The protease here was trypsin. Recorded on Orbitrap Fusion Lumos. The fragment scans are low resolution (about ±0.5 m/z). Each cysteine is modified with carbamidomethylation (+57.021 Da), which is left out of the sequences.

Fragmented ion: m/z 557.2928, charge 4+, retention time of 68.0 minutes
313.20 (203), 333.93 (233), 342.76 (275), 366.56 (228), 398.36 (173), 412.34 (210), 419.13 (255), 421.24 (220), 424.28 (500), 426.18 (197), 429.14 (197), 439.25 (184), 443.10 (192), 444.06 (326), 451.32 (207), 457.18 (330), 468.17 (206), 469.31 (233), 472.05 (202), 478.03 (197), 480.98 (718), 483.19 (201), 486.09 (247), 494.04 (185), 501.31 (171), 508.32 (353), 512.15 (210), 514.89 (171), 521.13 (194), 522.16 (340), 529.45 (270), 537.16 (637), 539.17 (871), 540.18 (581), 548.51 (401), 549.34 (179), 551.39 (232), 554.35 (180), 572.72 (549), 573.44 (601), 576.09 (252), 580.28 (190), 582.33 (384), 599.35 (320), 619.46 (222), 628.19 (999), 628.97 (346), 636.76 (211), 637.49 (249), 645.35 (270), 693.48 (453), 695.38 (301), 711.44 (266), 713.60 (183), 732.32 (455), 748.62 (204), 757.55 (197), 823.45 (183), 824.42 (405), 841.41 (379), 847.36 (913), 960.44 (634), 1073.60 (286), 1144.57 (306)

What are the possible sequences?
1) QNKDLIELQALIDSHFEGR (prob. 0.99)

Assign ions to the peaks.
421.24: b7²⁺, 424.28: y7²⁺, 468.17: b4-H2O, 478.03: b8²⁺, 486.09: b4, 508.32: y4, 537.16: y9²⁺, 572.72: y10²⁺, 582.33: b5-NH3, 599.35: b5, 636.76: y11²⁺, 645.35: y5, 693.48: y12²⁺, 695.38: b6-NH3, 732.32: y6, 823.45: b7-H2O, 824.42: b7-NH3, 841.41: b7, 847.36: y7, 960.44: y8, 1073.60: y9, 1144.57: y10

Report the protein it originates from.
Troponin T, fast skeletal muscle (TNNT3, A0ABM5FL80), residues 47 to 65.